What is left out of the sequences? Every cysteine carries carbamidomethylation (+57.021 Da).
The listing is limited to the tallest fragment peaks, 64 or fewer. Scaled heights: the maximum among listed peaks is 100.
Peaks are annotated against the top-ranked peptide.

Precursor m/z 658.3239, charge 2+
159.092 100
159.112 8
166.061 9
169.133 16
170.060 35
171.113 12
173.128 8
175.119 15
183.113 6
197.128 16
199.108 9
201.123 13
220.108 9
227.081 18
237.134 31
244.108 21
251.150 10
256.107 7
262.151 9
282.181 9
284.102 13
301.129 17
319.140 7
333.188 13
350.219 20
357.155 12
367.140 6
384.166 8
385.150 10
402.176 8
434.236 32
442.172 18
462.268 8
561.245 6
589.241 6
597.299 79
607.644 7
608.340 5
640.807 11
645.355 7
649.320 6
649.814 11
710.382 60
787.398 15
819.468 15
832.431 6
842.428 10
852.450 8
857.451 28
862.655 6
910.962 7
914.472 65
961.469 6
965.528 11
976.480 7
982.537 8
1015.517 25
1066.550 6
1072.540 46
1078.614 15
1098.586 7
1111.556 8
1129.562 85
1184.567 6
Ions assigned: Imm-W = 159.092 | y1 = 175.119 | b2 = 244.108 | y2 = 262.151 | b3 = 301.129 | y3 = 333.188 | b4-H2O = 384.166 | b4 = 402.176 | y4 = 434.236 | y5 = 597.299 | precursor-H2O++ = 649.320 | precursor-NH3++ = 649.814 | y6 = 710.382 | y7 = 857.451 | y8 = 914.472 | y9 = 1015.517 | y10 = 1072.540 | y11-H2O = 1111.556 | y11 = 1129.562
Assignment: WGGTGFIYTASR - 0.99
PTMs: none | Molecular formula: C61H86N16O17 | Error: -1.9 ppm | Matched intensity: 57% | Bond coverage: 11 of 11 | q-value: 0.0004 | Residues the ladder does not order: none
Looks chimeric with: VHLIATDIFTGK (2+), giving b2 = 237.134 | b3 = 350.219 | y8 = 852.450 | y9 = 965.528 | y10 = 1078.614

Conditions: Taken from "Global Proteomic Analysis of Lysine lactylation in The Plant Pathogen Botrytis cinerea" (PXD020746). Sample details: organism: Botrytis cinerea; strain: B05.10; material: mycelium; genotype: wild type; medium: YEPD; extract: anti-lactyllysine enriched tryptic peptides. The peptides result from digestion with trypsin. Instrument and fragmentation method: Q Exactive HF, HCD.